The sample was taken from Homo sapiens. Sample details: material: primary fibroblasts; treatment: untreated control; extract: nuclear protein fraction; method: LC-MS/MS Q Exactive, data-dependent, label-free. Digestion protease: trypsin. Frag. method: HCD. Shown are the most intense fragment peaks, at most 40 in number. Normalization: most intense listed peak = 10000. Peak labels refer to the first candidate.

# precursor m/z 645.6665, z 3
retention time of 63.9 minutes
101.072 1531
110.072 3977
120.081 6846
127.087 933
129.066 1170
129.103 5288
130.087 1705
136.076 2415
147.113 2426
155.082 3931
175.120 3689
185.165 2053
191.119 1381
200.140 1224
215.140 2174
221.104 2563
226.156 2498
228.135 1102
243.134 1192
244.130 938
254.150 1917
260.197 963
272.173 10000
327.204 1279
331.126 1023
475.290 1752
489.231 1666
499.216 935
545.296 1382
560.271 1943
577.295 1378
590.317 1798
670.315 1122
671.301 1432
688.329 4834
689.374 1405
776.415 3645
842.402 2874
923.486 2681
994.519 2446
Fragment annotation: 147.113 = y1 +K, 260.197 = y2 +I, 475.290 = y4 +NT, 590.317 = y5 +D, 776.415 = y7 +SV, 923.486 = y8 +F, 994.519 = y9 +A, 244.130 = b2 +KD, 489.231 = b5 +SSA, 560.271 = b6 +A, 688.329 = b7 +Q, 842.402 = b9 +PG, 129.103 = y1-H2O, 130.087 = y1-NH3, 670.315 = b7-H2O, 671.301 = b7-NH3, 127.087 = int PG-CO, 155.082 = int PG, 215.140 = int TI, 228.135 = int GVA, 254.150 = int PGV, 331.126 = int DNT, 101.072 = immonium Q, 120.081 = immonium F
Possible peptides:
#1 KDSSAAQPGVAFSVDNTIK (very strong, 99%)
Elemental formula: C83H135N23O30
Matched intensity: 60%
Bond coverage: 12 of 18
Species: Homo sapiens
Residues the ladder does not order: K1-D2, S3-A5, P8-G9, S13-V14, N16-T17